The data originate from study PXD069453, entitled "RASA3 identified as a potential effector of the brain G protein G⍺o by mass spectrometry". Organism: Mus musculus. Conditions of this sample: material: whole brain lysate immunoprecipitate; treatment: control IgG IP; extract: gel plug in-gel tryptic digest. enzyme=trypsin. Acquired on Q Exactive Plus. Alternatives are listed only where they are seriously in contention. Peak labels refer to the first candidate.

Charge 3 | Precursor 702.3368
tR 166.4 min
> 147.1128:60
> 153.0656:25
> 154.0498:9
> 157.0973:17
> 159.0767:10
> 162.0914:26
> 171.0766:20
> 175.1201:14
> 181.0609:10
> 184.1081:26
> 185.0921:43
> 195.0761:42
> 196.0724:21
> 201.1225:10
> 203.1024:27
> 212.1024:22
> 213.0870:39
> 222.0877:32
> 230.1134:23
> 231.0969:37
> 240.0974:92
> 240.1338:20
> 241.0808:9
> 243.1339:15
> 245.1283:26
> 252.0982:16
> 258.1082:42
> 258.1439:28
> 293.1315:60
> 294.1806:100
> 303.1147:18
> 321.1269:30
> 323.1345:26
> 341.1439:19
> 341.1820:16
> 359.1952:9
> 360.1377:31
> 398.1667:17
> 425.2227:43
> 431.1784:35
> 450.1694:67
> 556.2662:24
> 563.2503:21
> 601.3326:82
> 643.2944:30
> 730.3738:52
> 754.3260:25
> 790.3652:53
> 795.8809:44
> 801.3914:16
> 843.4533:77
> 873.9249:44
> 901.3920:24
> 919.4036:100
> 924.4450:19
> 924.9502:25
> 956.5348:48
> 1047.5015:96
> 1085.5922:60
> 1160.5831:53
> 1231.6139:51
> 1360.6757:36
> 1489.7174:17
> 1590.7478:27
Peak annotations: 147.1128 is y1 +K, 294.1806 is y2 +F, 425.2227 is y3 +M, 556.2662 is y4 +M, 643.2944 is y5 +S, 790.3652 is y6 +F, 919.4036 is y7 +E, 1047.5015 is y8 +K, 1160.5831 is y9 +L, 1231.6139 is y10 +A, 1360.6757 is y11 +E, 1489.7174 is y12 +E, 1590.7478 is y13 +T, 795.8809 is y13^2, 873.9249 is y15^2 +GV, 924.4450 is y16^2 +T, 258.1082 is b2 +(+42.01)-NT, 901.3920 is y7-H2O, 240.0974 is b2-H2O, 241.0808 is b2-NH3, 341.1439 is b3-H2O, 398.1667 is b4-H2O, 230.1134 is a2, 157.0973 is internal GV, 159.0767 is internal TG, 185.0921 is internal TT-H2O, 201.1225 is internal VT, 203.1024 is internal TT, 213.0870 is internal TE-H2O, 231.0969 is internal TE, 240.1338 is internal KE-H2O, 258.1439 is internal KE, 359.1952 is internal TTGV, 360.1377 is internal TEE, 431.1784 is internal TEEA, 924.9502 is y16^2 13C
Possible sequences:
  (+42.01)-NTTGVTEEALKEFSMMFK 85%
Modified residues: acetylation on the N-terminus; Theoretical neutral mass: 2103.9857 Da; Precursor mass error: +1.4 ppm; Share of listed intensity explained: 60%; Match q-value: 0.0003; Protein's organism: Mus musculus